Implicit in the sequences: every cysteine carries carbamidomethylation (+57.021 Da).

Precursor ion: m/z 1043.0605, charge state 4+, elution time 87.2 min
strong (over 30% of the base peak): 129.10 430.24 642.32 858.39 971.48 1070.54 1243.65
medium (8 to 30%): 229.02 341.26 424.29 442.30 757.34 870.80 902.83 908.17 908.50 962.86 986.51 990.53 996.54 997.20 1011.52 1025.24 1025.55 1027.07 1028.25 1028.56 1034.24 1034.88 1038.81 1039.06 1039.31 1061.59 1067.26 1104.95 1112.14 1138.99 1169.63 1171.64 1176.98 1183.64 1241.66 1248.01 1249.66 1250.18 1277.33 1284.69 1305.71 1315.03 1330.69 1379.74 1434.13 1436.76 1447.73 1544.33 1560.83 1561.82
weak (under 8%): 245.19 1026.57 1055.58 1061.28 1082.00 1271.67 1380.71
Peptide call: KVLTPTQVKNRPTSISWDGLDSGKLYTLVLTDPDAPSR (good)
Elemental formula: C185H302N50O59
Theoretical neutral mass: 4168.2168 Da
Mass error: -0.9 ppm
Backbone bonds with an ion: 13 of 37
Organism: Homo sapiens
Observed mass: 4168.213 Da
Labelled peaks:
341.26,b3
424.29,b4-H2O
430.24,y4
442.30,b4
642.32,y6
757.34,y7
858.39,y8
908.17,b25+++
908.50,b25+++ isotope
971.48,y9
1026.57,b18++
1038.81,parent-NH3++++
1039.06,parent-NH3++++ isotope
1039.31,parent-NH3++++ 2nd isotope
1070.54,y10
1183.64,y11
1284.69,y12
1447.73,y13
1560.83,y14
1561.82,y14 isotope

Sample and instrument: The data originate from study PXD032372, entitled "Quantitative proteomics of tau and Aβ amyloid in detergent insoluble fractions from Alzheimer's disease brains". The sample was prepared from Homo sapiens. The sample: material: frontal cortex; clinical group: Alzheimer's disease. Digestion was done with Lys-N. Instrument: Orbitrap Eclipse (fragmentation by HCD).